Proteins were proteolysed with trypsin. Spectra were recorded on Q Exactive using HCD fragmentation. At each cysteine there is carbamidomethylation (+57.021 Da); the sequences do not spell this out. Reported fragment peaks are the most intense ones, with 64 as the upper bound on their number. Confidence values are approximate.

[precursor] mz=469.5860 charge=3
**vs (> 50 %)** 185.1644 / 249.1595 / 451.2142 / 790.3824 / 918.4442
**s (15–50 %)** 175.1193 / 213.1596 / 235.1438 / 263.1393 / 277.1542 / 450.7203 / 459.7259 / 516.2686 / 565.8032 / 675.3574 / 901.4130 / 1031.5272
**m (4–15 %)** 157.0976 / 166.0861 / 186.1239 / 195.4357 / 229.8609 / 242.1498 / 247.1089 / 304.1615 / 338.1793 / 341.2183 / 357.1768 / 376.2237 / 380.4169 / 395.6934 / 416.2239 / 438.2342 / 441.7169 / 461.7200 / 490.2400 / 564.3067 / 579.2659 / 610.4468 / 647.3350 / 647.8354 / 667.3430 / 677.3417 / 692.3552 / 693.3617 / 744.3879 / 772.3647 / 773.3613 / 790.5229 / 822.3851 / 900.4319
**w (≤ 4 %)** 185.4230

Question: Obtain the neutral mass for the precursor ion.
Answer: 1405.736 Da [(m/z − 1.00728) × 3].

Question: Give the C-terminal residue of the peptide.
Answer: R = arginine.

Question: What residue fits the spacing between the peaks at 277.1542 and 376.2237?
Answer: The two peaks differ by 99.0695; this matches valine (V), residue mass 99.0684.

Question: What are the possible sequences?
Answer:
1) LYVIQDGKWER (firm)

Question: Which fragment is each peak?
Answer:
| m/z | ion |
|---|---|
| 249.1595 | a2+ |
| 790.3824 | y6+ |
| 918.4442 | y7+ |
| 185.1644 | int(VI-CO) |
| 451.2142 | y7-NH3++ |
| 675.3574 | y5+ |
| 235.1438 | int(YV-CO) |
| 450.7203 | y7-H2O++ |
| 516.2686 | y8++ |
| 277.1542 | b2+ |
| 565.8032 | y9++ |
| 263.1393 | int(YV) |
| 901.4130 | y7-NH3+ |
| 1031.5272 | y8+ |
| 175.1193 | y1+ |
| 459.7259 | y7++ |
| 213.1596 | int(VI) |
| 490.2400 | y3+ |
| 395.6934 | y6++ |
| 242.1498 | int(IQ) |
| 900.4319 | y7-H2O+ |
| 338.1793 | y5++ |
| 773.3613 | y6-NH3+ |
| 772.3647 | y6-H2O+ |
| 376.2237 | b3+ |
| 647.8354 | y10++ iso1 |
| 647.3350 | y10++ |
| 186.1239 | int(GK) |
| 357.1768 | int(IQD) |
| 304.1615 | y2+ |
| 341.2183 | int(VIQ) |

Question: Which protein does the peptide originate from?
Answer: Ribonuclease PH (rph, O67069), residues 235 to 245.

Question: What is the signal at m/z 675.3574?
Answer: Assignment for m/z 675.3574: y5+, i.e. the last 5 residues (GKWER), charge 1+.